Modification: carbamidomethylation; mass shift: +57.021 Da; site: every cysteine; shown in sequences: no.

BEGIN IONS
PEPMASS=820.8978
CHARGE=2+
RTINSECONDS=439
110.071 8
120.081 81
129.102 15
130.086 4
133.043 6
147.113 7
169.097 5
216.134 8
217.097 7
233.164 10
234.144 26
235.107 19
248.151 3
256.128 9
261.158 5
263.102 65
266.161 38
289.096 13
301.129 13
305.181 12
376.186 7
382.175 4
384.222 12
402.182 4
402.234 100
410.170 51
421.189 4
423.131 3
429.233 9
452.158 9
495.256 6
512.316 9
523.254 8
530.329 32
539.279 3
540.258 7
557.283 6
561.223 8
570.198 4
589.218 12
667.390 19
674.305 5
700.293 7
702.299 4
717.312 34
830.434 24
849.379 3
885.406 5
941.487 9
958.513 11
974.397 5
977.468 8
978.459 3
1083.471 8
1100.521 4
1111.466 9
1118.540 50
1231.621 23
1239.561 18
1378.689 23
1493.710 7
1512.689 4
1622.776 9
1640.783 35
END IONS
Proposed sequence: FDFLCQYHKPASK
Probability correct: 0.99
Modifications: only the fixed ones | Calculated monoisotopic mass: 1639.7817 Da | Precursor error: -0.4 ppm | Matched intensity: 85% | Cleavages seen: 11 of 12 | Precursor neutral mass: 1639.781 Da | Order taken from the database: Q6-Y7
Assignments:
ion	m/z
imm. H	110.071
imm. F	120.081
y1-18	129.102
y1-17	130.086
imm. C(cam)	133.043
y1	147.113
int PA	169.097
y2-18	216.134
int FL-28	233.164
y2	234.144
a2	235.107
int PAS	256.128
int FL	261.158
b2	263.102
int HK	266.161
int CQ	289.096
int YH	301.129
y3	305.181
int DFL	376.186
a3	382.175
y4-18	384.222
int LCQ	402.182
y4	402.234
b3	410.170
int FLC	421.189
int CQY	452.158
a4	495.256
y5-18	512.316
b4	523.254
y5	530.329
int QYHK	557.283
int CQYH	589.218
y6	667.390
y8-17	941.487
y8	958.513
b7	974.397
a8	1083.471
y9-18	1100.521
b8	1111.466
y9	1118.540
y10	1231.621
b9	1239.561
y11	1378.689
y12	1493.710
parent	1640.783

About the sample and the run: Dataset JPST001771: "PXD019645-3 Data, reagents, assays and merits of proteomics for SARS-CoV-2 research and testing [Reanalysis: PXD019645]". Experimental condition: material: cells. The digesting enzyme was trypsin. Mass spectrometer used: Orbitrap Fusion Lumos.